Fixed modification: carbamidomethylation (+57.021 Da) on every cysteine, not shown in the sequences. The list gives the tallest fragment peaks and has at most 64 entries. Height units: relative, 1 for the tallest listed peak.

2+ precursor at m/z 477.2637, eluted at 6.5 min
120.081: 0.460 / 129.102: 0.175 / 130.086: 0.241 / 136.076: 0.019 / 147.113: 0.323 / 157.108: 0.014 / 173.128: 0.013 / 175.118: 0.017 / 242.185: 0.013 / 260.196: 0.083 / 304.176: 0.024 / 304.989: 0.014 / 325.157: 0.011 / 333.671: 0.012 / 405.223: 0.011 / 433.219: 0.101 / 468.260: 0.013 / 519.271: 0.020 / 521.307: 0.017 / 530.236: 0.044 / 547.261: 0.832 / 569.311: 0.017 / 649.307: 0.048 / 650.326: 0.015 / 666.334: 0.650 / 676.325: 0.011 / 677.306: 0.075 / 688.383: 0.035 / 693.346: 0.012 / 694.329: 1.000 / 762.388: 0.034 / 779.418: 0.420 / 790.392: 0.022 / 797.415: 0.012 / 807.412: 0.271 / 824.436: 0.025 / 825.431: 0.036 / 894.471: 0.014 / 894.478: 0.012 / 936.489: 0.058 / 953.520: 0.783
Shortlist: {"RFENFIK": 0.99}
PTMs: none; Elemental formula: C45H68N12O11; Monoisotopic mass: 952.5131 Da; Matched intensity: 93%; Backbone bonds with an ion: 6 of 6; Measured neutral mass: 952.513 Da; Order taken from the database: none
Fragment assignments: {"Imm-F": 120.081, "y(1)-H2O": 129.102, "y(1)-NH3": 130.086, "y(1)": 147.113, "y(2)-H2O": 242.185, "y(2)": 260.196, "b(2)": 304.176, "a(3)": 405.223, "b(3)": 433.219, "prec-H2O^2": 468.260, "y(4)": 521.307, "b(4)-NH3": 530.236, "b(4)": 547.261, "a(5)": 666.334, "b(5)-H2O": 676.325, "b(5)-NH3": 677.306, "b(5)": 694.329, "a(6)": 779.418, "b(6)-NH3": 790.392, "y(6)": 797.415, "b(6)": 807.412, "prec": 953.520}

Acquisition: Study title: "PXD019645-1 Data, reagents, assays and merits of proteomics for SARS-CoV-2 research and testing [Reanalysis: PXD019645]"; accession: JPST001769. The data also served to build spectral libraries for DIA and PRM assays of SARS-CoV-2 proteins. Cell line proteomes, likely fractionated for deep coverage and in part stable isotope labelled; LC-MS/MS on Orbitrap Fusion Lumos; reprocessed with MaxQuant. The digest was prepared with trypsin. For these measurements the instrument was Orbitrap Fusion Lumos.